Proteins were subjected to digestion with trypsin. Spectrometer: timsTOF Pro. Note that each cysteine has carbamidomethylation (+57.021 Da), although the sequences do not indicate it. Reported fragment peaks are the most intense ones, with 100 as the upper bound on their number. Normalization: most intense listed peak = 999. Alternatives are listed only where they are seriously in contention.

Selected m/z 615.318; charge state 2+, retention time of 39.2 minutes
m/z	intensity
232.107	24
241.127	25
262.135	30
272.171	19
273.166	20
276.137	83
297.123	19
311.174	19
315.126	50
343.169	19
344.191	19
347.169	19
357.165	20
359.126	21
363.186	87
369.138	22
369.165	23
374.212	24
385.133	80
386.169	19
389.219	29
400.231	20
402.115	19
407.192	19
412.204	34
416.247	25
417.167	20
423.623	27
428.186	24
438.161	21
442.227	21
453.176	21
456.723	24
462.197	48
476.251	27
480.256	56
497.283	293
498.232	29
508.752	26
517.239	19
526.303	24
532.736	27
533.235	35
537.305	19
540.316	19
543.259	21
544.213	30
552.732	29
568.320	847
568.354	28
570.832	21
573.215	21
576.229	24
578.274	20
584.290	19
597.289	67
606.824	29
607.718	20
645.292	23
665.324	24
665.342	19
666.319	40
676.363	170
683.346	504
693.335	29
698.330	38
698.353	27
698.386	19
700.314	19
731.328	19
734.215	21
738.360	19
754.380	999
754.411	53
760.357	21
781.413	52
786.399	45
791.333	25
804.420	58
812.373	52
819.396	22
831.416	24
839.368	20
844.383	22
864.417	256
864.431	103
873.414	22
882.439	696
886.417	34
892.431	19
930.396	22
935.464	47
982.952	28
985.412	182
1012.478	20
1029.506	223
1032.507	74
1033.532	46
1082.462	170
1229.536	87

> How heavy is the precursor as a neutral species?
The neutral mass is 1228.621 Da, from (m/z − 1.00728) × 2.

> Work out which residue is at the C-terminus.
That is arginine (R).

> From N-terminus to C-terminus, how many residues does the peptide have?
11 residues.

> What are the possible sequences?
SLFQADAPQPR (very strong, 99%)

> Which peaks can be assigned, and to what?
754.380 → y(7)
568.320 → y(5)
882.439 → y(8)
683.346 → y(6)
497.283 → y(4)
1029.506 → y(9)
864.431 → y(8)-H2O
480.256 → y(4)-NH3
462.197 → internal-FQAD
666.319 → y(6)-NH3
389.219 → internal-LFQ
476.251 → b(4)
645.292 → b(6)-NH3
400.231 → y(3)
1012.478 → y(9)-NH3
386.169 → internal-QADA
665.342 → y(6)-H2O
347.169 → internal-FQA
272.171 → y(2)

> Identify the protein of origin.
Apolipoprotein E (LOC113059713, H2DFI4, Carassius auratus), residues 20 to 30; it is shared, with other genes numbering 3.

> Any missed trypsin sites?
None were missed.